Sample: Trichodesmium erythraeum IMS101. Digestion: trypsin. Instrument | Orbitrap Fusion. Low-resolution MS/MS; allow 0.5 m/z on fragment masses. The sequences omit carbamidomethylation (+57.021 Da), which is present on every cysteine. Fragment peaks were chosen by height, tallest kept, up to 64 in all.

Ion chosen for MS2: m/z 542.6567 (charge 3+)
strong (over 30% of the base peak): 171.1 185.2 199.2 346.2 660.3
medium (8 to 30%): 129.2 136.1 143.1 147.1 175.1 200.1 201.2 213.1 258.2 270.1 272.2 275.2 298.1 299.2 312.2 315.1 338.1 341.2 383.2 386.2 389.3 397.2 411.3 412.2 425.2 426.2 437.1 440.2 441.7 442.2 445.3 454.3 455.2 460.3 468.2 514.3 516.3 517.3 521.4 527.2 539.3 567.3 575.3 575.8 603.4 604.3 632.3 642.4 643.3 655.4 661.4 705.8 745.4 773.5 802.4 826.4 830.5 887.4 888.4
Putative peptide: VVVIVGATGGIGSAVAQK
Reliability: 0.99
Close rivals: none found
Monoisotopic mass: 1624.9512 Da | Mass error: -1.8 ppm | Intensity explained: 48% | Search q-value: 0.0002 | Protein: Short-chain dehydrogenase/reductase SDR (Tery_3927, Q10XR6) | Location: 5-22 | Protein's organism: Trichodesmium erythraeum | Observed mass: 1624.948 Da | Order not fixed by the main ion series: V5-G6, A7-T8
Peaks accounted for: 147.1: y1 | 171.1: a2 | 199.2: b2 | 258.2: y2-NH3 | 275.2: y2 | 298.1: b3 | 346.2: y3 | 383.2: a4 | 411.3: b4 | 445.3: y4 | 516.3: y5 | 517.3: y5 iso1 | 539.3: a6 | 567.3: b6 | 603.4: y6 | 604.3: y6 iso1 | 642.4: y7-H2O | 660.3: y7 | 661.4: y7 iso1 | 773.5: y8 | 830.5: y9 | 887.4: y10